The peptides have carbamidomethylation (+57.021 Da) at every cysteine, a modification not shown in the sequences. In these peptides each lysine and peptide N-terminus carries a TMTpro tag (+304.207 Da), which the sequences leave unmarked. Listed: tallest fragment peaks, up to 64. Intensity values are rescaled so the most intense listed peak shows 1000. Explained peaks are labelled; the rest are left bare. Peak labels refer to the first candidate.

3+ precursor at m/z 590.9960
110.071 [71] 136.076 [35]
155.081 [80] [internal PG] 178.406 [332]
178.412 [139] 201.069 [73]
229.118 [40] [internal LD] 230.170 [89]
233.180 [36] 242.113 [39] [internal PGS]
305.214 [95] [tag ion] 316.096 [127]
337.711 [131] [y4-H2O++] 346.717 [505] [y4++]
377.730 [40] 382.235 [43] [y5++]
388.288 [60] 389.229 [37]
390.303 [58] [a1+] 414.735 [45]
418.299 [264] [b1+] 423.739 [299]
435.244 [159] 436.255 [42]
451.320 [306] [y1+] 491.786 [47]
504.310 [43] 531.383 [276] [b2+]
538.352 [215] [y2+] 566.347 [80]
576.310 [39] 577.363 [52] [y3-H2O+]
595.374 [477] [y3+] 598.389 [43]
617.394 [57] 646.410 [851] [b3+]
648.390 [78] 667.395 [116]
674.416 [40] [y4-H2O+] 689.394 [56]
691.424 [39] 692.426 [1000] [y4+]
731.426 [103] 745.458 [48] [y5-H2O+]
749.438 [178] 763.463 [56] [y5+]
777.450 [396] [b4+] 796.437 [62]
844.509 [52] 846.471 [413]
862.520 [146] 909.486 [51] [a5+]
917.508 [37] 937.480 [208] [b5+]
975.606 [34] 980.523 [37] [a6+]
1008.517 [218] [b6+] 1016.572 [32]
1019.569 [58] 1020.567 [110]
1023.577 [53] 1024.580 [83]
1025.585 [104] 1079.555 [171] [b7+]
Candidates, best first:
1. ILDMCAAPGSK	0.99
Formula: C64[13C]14H133N15[15N]4O22S2; Error: -0.2 ppm; Intensity explained: 61%; Cleavages seen: 10 of 10; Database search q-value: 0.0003; Protein: RNA cytosine C(5)-methyltransferase NSUN2 (NSUN2, Q08J23); Measured neutral mass: 1769.966 Da; Residues whose order the peaks leave open: none

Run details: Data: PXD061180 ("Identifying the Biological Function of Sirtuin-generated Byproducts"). Source organism: Homo sapiens. Sample details: strain: HCT116; material: cell lysate; extract: soluble fraction after 48-58 °C heat gradient; multiplexed treatments: water control, O-acetyl-ADP-ribose, ADP-ribose, nicotinamide, NAD, AMP (1 mM each). Cleaved with trypsin. The fragmentation method was HCD, and the measurements were made on Orbitrap Fusion Lumos.